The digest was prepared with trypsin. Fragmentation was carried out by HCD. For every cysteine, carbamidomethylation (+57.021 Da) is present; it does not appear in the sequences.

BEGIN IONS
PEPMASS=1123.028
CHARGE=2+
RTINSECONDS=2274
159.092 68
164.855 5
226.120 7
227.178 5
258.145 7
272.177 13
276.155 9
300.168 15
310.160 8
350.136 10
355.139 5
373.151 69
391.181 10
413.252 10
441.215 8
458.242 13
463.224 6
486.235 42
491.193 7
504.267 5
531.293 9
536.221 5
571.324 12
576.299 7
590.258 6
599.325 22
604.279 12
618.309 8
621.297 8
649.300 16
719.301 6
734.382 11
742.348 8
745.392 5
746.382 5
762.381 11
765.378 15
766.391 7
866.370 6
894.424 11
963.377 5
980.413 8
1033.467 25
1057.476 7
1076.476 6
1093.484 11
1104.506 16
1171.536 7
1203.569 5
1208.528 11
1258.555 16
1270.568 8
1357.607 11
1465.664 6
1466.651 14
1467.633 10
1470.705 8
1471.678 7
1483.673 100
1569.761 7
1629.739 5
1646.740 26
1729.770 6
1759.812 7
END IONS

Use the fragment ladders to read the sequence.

The neutral mass of the precursor (m/z 1123.028, 2+) is 2244.041 Da.

Here is the y series, read from the C-terminus and starting from water plus a proton (19.018):
y2 276.155: +257.137 = a gap consistent with E + K, or R + T
y3 391.181: +115.026 = D
y4 504.267: +113.086 = L/I
y5 618.309: +114.042 = N
y6 765.378: +147.069 = F
y7 894.424: +129.046 = E
y8 1057.476: +163.052 = Y
y9 1171.536: +114.060 = N
y10 1258.555: +87.019 = S
y12 1483.673: +225.118 = a gap consistent with P + Q
y13 1646.740: +163.067 = Y
y14 1759.812: +113.072 = L/I
Going from the last y ion to the whole peptide (MH+): 485.24 = an open gap

Beginning at a proton (1.007), read the b ions from the N-terminus:
b 373.151: +372.144 = tentatively W + W
b 486.235: +113.084 = L/I
b 599.325: +113.090 = L/I
b 762.381: +163.056 = Y

What the steps support is [gap 372.144]LLY[gap 225.118]SNYEFNLD[gap 257.137]; they leave the rest open. Read L as L or I.

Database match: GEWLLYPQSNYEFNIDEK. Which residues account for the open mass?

- GEW: calculated 372.143, observed 372.144
- PQ: calculated 225.111, observed 225.118
- EK: calculated 257.138, observed 257.137
Calculated mass 2244.038 Da; observed 2244.041 Da.

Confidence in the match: 0.99
What each peak is: 276.16 -> y2; 391.18 -> y3; 504.27 -> y4; 618.31 -> y5; 765.38 -> y6; 894.42 -> y7; 1057.48 -> y8; 1171.54 -> y9; 1258.56 -> y10; 1483.67 -> y12; 742.35 -> y12^2+; 1646.74 -> y13; 1759.81 -> y14; 373.15 -> b3; 486.24 -> b4; 599.33 -> b5; 762.38 -> b6; 258.15 -> y2-H2O; 1465.66 -> y12-H2O; 1466.65 -> y12-NH3; 355.14 -> b3-H2O; 458.24 -> a4; 571.32 -> a5; 734.38 -> a6; 226.12 -> int(PQ); 272.18 -> int(WL-CO); 300.17 -> int(WL); 413.25 -> int(WLL); 590.26 -> int(PQSNY); 719.30 -> int(PQSNYE); 159.09 -> Imm-W